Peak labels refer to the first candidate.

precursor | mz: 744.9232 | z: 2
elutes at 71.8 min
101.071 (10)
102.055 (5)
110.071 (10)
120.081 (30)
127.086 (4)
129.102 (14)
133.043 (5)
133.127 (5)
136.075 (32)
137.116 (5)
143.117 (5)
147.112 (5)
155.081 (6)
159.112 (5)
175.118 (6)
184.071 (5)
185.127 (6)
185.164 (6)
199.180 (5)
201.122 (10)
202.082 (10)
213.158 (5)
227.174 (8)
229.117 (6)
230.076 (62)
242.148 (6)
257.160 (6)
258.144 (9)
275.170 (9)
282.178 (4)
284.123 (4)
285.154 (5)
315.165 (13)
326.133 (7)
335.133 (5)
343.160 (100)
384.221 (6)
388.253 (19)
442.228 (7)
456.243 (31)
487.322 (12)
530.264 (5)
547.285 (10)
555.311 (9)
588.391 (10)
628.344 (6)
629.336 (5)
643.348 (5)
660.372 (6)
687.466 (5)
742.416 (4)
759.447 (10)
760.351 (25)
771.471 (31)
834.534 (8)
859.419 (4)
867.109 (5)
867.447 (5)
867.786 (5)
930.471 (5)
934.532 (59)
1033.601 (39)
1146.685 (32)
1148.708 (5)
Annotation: 147.112: y1, 275.170: y2, 388.253: y3, 487.322: y4, 771.471: y7, 934.532: y8, 1033.601: y9, 1146.685: y10, 230.076: b2, 343.160: b3, 456.243: b4, 555.311: b5, 129.102: y1-H2O, 257.160: y2-H2O, 258.144: y2-NH3, 326.133: b3-NH3, 202.082: a2, 315.165: a3, 185.164: internal-LV-CO, 199.180: internal-IL-CO, 201.122: internal-DI-CO, 213.158: internal-LV, 227.174: internal-IL, 229.117: internal-DI, 242.148: internal-IQ, 285.154: internal-GNI, 335.133: internal-YGN, 384.221: internal-GNIV, 101.071: imm(Q), 136.075: imm(Y)
Suggested sequence: NDILVYGNIVIQK [99%]
Chemical formula: C68H113N17O20 | Precursor error: -2.0 ppm | Bond coverage: 9 of 12 | Measured neutral mass: 1487.832 Da | Order not fixed by the main ion series: N1-D2, G7-I9

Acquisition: The sample was taken from Homo sapiens. Sample details: extract: whole proteome; method: triplex SILAC (light/medium/heavy), basic reversed-phase fractionation, Q Exactive; silac mix: light lenalidomide 1 uM, medium lenalidomide 10 uM, heavy DMSO; fraction: 14. Acquired with HCD fragmentation.